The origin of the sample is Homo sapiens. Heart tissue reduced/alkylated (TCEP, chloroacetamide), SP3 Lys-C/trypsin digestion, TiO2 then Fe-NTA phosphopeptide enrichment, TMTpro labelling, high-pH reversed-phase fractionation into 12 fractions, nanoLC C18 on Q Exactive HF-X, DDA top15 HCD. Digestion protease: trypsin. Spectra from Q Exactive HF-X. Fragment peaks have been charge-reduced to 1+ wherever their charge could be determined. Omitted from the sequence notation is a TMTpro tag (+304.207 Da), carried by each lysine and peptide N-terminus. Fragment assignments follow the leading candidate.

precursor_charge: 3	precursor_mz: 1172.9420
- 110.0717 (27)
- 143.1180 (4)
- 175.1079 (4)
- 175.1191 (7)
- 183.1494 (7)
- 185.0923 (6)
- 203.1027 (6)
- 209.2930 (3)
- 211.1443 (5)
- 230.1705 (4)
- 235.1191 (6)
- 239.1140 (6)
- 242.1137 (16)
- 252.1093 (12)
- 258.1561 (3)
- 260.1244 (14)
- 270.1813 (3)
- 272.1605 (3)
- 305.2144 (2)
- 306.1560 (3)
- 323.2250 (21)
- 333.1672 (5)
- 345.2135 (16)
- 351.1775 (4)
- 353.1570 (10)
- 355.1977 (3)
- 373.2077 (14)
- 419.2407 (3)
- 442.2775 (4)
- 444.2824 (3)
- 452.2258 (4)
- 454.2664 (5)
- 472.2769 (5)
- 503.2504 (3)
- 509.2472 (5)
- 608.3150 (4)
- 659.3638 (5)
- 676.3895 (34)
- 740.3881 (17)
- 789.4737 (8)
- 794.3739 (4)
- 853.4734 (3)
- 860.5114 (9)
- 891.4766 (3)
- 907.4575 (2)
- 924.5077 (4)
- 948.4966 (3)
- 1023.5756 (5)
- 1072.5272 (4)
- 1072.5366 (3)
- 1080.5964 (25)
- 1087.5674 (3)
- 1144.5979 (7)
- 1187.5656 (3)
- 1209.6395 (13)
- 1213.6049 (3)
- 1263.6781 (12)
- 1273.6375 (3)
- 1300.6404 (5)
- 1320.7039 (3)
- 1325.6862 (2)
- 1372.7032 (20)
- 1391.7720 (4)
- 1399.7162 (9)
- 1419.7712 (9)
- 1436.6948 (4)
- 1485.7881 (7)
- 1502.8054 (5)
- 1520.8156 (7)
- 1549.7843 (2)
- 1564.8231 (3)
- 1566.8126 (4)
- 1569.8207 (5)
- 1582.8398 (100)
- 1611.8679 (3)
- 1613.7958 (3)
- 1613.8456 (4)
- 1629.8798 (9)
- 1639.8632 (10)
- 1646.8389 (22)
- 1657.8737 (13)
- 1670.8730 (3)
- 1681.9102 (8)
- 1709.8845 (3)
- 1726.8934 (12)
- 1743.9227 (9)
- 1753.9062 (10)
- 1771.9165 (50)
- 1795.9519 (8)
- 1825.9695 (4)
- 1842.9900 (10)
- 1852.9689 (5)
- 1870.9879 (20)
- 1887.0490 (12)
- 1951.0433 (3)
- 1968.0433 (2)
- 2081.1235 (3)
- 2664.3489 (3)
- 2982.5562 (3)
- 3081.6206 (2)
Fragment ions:
175.1191,y1 +R
740.3881,y6
853.4734,y7 +L
924.5077,y8 +A
1087.5674,y9 +Y
1144.5979,y10 +G
1273.6375,y11 +E
1436.6948,y12 +Y
1549.7843,y13 +I
1646.8389,y14 +P
1213.6049,y22^2
1263.6781,b10
1320.7039,b11 +G
1419.7712,b12 +V
1520.8156,b13 +T
1657.8737,b14 +H
1771.9165,b15 +N
1870.9879,b16 +V
1968.0433,b17 +P
2081.1235,b18 +I
2664.3489,b23
258.1561,y2-CH4SO
442.2775,y4-CH4SO
676.3895,y6-CH4SO
789.4737,y7-CH4SO
860.5114,y8-CH4SO
1023.5756,y9-CH4SO
1080.5964,y10-CH4SO
1209.6395,y11-CH4SO
1372.7032,y12-CH4SO
1485.7881,y13-CH4SO
1582.8398,y14-CH4SO
1681.9102,y15-CH4SO
1795.9519,y16-CH4SO
1502.8054,b13-H2O
1639.8632,b14-H2O
1753.9062,b15-H2O
1852.9689,b16-H2O
1391.7720,a12
1629.8798,a14
1743.9227,a15
1842.9900,a16
270.1813,int GIV
272.1605,int TGI
306.1560,int PHA
351.1775,int HNV
353.1570,int THN
419.2407,int ALPH
452.2258,int VTHN
503.2504,int PIYE
110.0717,Imm-H
305.2144,intact tag
Peptide: TTGIVLDSGDGVTHNVPIYEGYALPHAIM(+15.99)R (prob. 0.90)
Modified residues: oxidation on M29
Molecular formula: C150[13C]7H247N39[15N]2O48S
Error: -0.0 ppm
Matched intensity: 67%
Cleavages seen: 17 of 29
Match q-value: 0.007